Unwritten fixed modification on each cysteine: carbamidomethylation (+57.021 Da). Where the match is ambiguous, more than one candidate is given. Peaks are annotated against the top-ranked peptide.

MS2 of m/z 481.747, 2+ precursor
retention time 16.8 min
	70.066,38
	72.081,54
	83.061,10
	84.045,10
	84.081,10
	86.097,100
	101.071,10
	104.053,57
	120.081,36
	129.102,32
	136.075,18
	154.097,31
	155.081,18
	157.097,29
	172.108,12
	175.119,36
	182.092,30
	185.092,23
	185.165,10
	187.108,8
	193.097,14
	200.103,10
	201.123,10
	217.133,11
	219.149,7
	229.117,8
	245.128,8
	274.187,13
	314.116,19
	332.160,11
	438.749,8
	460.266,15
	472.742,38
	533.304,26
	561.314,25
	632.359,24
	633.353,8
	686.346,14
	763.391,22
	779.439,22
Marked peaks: {"y1+": 175.12, "y2+": 274.19, "y3+": 460.27, "y4+": 561.31, "y6+": 763.39, "b2+": 200.10, "b2-H2O+": 182.09, "b3-NH3+": 314.12, "a1+": 101.07, "a2+": 172.11, "prec-H2O++": 472.74, "imm. V": 72.08, "imm. Q-NH3": 84.05, "imm. M": 104.05}
Best candidate: QAMATWVR
Confidence in the match: 99%
Elemental formula: C42H67N13O11S
Calculated monoisotopic mass: 961.4804 Da
Intensity explained: 40%
Backbone bonds with an ion: 5 of 7
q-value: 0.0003
Source protein: Uroporphyrinogen decarboxylase (URO-D) domain-containing protein (TEPIRE1_0326, U4QKJ7)
Species: Tepidanaerobacter acetatoxydans
Precursor neutral mass: 961.479 Da

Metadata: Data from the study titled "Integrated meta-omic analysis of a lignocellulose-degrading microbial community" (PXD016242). Recorded for this sample: organism: SEM1b microbial consortium (Ruminiclostridium thermocellum, Coprothermobacter proteolyticus, Methanothermobacter thermautotrophicus and others); material: cells from culture; medium: spruce cellulose medium; time: 13 h. The peptides come from proteins digested with trypsin. Instrument: Q Exactive; fragmentation: HCD.